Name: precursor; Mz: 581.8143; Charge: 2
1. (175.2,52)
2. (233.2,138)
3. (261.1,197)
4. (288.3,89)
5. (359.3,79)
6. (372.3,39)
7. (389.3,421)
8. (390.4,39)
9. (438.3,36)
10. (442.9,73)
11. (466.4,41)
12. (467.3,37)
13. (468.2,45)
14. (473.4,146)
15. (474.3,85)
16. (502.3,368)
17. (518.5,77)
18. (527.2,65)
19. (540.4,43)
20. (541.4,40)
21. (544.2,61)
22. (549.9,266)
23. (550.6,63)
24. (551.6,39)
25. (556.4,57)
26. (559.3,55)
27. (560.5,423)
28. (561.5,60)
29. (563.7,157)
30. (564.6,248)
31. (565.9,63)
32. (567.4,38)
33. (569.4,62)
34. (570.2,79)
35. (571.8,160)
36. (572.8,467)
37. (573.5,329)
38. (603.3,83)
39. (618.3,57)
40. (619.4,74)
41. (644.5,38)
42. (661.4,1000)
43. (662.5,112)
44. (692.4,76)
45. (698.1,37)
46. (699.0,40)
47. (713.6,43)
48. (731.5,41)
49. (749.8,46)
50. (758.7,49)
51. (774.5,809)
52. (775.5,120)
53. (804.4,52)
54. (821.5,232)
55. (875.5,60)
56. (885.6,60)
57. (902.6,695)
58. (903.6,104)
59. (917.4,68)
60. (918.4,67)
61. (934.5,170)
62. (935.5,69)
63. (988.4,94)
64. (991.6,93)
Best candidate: M[Oxidation]LQITSNALR, probability 0.99
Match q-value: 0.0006 | Residues the ladder does not order: M1-L2
Interpreted peaks: y1 = 175.2, y2 = 288.3, y3 = 359.3, y4 = 473.4, y5 = 560.5, y6 = 661.4, y7 = 774.5, y8 = 902.6, b2 = 261.1, b3 = 389.3, b4 = 502.3, b5 = 603.3, b7 = 804.4, b8 = 875.5, b9 = 988.4, y6-NH3 = 644.5, y8-NH3 = 885.6, b3-NH3 = 372.3, a2 = 233.2, precursor-H2O++ = 572.8, b3 isotope = 390.4, y5 isotope = 561.5, y6 isotope = 662.5, y7 isotope = 775.5, y8 isotope = 903.6

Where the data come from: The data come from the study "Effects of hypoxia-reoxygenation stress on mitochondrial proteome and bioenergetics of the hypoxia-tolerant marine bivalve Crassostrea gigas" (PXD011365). Species: Magallana gigas. Experimental condition: material: gill mitochondria. Protease for the digest: trypsin. The experiment used CID for fragmentation. Expect fragment mass errors of up to 0.5 m/z.